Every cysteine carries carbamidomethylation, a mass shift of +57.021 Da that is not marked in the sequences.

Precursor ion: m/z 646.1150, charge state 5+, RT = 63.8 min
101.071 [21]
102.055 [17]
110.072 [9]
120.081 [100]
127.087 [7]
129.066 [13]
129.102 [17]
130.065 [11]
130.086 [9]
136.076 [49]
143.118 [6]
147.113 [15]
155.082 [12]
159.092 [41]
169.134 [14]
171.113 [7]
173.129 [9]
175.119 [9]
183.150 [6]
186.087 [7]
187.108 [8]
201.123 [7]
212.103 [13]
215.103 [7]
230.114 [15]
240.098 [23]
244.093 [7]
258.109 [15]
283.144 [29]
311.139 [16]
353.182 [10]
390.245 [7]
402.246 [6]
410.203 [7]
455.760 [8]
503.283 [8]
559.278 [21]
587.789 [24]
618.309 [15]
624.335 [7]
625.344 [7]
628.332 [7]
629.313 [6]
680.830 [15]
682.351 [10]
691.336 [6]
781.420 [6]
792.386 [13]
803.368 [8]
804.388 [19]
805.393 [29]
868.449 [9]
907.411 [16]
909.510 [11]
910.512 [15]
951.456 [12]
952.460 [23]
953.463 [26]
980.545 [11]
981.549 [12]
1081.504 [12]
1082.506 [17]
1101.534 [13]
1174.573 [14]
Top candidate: FSSHVSGTLGQFYQDVLWGPLDTADDSKR - probable, 90%
Modifications: none
Formula: C144H212N38O47
Calculated monoisotopic mass: 3225.5367 Da
Cleavages seen: 10 of 28
Protein: Inter-alpha-trypsin inhibitor heavy chain H4 (ITIH4, Q3T052)
Residues: 853-881
Neutral mass: 3225.539 Da
Peak labels:
175.12,y1
390.25,y3
691.34,y6
792.39,y7
907.41,y8
559.28,y10 2+
1174.57,y11
587.79,y11 2+
680.83,y12 2+
803.37,b8
1101.53,b11
101.07,immonium Q
110.07,immonium H
120.08,immonium F
136.08,immonium Y
159.09,immonium W
Probably mixed in: EQLGPVTQEFWDNLEK (3+, m/z 644.98): y1 147.11, b2 258.11, y4 503.28, y5 618.31, b6 624.34, y6 804.39, y7 951.46

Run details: Species in the dataset: Homo sapiens and Mycobacterium tuberculosis H37Rv. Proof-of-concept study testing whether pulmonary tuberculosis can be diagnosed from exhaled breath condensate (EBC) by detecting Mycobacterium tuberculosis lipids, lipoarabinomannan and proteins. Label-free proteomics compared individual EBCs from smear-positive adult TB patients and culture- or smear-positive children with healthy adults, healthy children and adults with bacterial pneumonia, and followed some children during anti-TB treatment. Experimental condition: material: exhaled breath condensate; extract: total protein, trypsin digest. Proteins were digested with trypsin. The peptides were measured on Q Exactive HF-X.